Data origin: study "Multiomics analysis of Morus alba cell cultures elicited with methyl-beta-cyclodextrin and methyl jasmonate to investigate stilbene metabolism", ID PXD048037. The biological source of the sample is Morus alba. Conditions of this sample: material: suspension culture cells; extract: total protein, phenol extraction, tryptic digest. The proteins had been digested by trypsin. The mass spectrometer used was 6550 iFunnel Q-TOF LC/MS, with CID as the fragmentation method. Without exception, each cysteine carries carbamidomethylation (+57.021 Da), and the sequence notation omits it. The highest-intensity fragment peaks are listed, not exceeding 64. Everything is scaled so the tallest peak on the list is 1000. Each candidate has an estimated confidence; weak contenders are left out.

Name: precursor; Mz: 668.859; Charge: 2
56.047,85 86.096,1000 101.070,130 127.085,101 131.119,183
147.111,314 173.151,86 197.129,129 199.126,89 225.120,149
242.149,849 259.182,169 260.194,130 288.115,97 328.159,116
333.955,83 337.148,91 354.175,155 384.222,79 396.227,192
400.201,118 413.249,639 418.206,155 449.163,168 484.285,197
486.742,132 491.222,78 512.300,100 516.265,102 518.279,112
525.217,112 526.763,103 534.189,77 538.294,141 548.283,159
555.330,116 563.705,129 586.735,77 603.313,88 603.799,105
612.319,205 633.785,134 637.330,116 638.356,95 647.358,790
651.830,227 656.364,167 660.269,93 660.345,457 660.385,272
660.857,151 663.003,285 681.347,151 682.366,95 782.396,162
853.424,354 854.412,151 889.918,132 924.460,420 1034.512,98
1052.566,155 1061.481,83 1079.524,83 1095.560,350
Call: IQK[Carbamyl]AATYEEIK (probable, 90%)
Elemental formula: C59H97N15O20 | Theoretical neutral mass: 1335.7034 Da | Share of listed intensity explained: 55% | Backbone bonds with an ion: 9 of 10 | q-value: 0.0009 | Measured neutral mass: 1335.703 Da | Order not fixed by the main ion series: none
Peak annotations:
y1	147.111
y2	260.194
y4	518.279
y5	681.347
y6	782.396
y7	853.424
y8	924.460
y9	1095.560
y9²⁺	548.283
y10²⁺	612.319
b2	242.149
b3	413.249
b4	484.285
b5	555.330
b6	656.364
y7-H2O²⁺	418.206
y10-H2O²⁺	603.313
y10-NH3²⁺	603.799
b2-NH3	225.120
b3-NH3	396.227
b5-NH3	538.294
b6-H2O	638.356
parent-NH3²⁺	660.345
L/I immonium	86.096
Q immonium	101.070